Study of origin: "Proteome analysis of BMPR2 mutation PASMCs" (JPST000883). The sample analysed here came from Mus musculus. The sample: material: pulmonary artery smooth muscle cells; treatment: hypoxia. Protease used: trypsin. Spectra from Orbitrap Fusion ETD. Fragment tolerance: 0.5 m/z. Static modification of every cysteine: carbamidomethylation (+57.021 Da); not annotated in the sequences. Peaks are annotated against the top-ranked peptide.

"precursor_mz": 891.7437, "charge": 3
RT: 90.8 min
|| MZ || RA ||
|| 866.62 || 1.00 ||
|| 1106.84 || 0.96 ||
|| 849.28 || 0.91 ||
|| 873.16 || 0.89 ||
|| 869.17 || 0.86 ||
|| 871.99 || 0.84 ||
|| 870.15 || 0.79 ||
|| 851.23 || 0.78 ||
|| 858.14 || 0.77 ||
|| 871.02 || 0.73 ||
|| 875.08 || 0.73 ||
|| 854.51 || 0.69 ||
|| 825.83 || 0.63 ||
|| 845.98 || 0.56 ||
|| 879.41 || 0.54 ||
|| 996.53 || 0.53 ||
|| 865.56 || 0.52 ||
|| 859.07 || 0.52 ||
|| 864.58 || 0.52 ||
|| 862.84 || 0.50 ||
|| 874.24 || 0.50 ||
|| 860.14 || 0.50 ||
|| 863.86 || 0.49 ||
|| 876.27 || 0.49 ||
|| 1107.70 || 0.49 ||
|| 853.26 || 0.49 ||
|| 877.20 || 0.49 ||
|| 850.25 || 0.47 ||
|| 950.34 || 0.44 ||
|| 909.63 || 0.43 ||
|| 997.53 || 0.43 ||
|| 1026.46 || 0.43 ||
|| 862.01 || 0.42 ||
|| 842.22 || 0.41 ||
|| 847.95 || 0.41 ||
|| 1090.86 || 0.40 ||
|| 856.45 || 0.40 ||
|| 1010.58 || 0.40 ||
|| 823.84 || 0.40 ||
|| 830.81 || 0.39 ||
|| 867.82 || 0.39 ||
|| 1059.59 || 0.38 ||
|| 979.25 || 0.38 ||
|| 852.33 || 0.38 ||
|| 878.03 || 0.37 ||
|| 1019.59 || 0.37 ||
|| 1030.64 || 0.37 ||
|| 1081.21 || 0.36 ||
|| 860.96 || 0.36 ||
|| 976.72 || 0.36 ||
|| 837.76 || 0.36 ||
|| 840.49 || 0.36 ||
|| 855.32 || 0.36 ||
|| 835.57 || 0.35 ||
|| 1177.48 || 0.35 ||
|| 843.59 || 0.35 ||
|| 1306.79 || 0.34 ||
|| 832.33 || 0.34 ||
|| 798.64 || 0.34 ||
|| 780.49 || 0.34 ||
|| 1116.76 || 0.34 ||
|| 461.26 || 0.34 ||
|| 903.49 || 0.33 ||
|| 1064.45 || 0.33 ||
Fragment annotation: 461.26 y3+ +WQK, 996.53 y7+, 862.01 y14++, 950.34 b8+, 1064.45 b9+ +N, 1177.48 b10+ +I, 849.28 y6+ or b7+, 997.53 y7+ isotope
Peptide call: FQDSEEITNIELADAFEQMWQK at M+1 (65%)
Neutral mass: 2672.209 Da (M+1 peak)